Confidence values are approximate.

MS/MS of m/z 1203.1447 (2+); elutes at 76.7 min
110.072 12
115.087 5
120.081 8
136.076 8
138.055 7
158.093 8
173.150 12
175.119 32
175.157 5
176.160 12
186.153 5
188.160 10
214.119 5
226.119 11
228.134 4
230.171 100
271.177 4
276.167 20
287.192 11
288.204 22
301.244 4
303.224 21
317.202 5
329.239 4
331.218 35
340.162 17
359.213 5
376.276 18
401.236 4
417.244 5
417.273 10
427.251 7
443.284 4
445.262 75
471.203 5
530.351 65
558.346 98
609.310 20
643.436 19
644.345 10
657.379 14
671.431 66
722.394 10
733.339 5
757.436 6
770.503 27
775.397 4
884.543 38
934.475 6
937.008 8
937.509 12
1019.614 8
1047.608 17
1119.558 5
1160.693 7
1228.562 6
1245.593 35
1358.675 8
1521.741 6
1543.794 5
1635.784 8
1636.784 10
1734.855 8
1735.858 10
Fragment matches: 175.119 is y1 +R; 288.204 is y2 +L; 417.244 is y3 +E; 775.397 is y6 +TQE; 1245.593 is y10; 1358.675 is y11 +L; 1521.741 is y12 +Y; 1635.784 is y13 +N; 1734.855 is y14 +V; 331.218 is b1 +[+229.1629]-T; 445.262 is b2 +N; 558.346 is b3 +L; 671.431 is b4 +I; 770.503 is b5 +V; 884.543 is b6 +N; 1047.608 is b7 +Y; 1160.693 is b8 +L; 158.093 is y1-17; 271.177 is y2-17; 1228.562 is y10-17; 427.251 is b2-18; 303.224 is a1; 530.351 is a3; 643.436 is a4; 1019.614 is a7; 214.119 is VN internal; 226.119 is PQ internal; 228.134 is NL internal; 340.162 is PQN internal; 471.203 is PQNM internal; 136.076 is imm(Y); 230.171 is intact tag; 1636.784 is y13+i; 1735.858 is y14+i
Best hit: [+229.1629]-TNLIVNYLPQNMTQEELR (confidence 0.99)
PTMs: a TMT 6/10/11-plex tag on the N-terminus
Cleavages seen: 12 of 17
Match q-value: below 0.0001
From protein: ELAV-like protein 1 (Elavl1, P70372)
Residues: 20-37
Observed mass: 2404.275 Da

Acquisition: The sample is from Mus musculus. Cleaved with trypsin. The instrument was Q Exactive HF.